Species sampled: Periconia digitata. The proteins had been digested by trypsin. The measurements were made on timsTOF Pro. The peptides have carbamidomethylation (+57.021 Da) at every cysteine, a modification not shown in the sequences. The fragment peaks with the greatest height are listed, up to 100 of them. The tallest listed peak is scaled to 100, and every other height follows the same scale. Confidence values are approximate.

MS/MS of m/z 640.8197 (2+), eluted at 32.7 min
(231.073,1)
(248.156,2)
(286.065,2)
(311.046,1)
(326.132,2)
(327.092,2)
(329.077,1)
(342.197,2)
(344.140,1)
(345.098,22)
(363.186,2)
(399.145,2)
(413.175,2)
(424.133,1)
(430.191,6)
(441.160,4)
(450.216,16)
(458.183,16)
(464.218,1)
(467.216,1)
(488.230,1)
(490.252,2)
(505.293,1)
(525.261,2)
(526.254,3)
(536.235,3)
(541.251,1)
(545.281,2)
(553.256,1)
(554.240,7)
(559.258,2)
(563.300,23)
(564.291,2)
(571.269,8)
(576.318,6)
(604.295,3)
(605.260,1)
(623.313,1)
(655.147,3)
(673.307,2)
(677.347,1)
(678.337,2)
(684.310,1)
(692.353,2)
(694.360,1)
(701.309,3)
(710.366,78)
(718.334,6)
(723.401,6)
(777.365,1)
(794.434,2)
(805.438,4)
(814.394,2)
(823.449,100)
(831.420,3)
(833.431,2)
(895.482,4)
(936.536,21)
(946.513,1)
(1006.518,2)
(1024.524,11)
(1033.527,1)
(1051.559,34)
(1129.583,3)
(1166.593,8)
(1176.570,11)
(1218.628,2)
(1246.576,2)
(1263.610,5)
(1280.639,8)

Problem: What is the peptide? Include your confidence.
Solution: NDDILFLSDTK 99%

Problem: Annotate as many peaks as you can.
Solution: 248.156 y2, 327.092 b3-H2O, 342.197 internal-DIL, 344.140 internal-DDI, 345.098 b3, 363.186 y3, 430.191 a4, 441.160 b4-NH3, 450.216 y4, 458.183 b4, 545.281 y5-H2O, 553.256 b5-H2O, 554.240 b5-NH3, 563.300 y5, 571.269 b5, 692.353 y6-H2O, 701.309 b6-NH3, 710.366 y6, 718.334 b6, 805.438 y7-H2O, 814.394 b7-NH3, 823.449 y7, 831.420 b7, 936.536 y8, 1051.559 y9, 1166.593 y10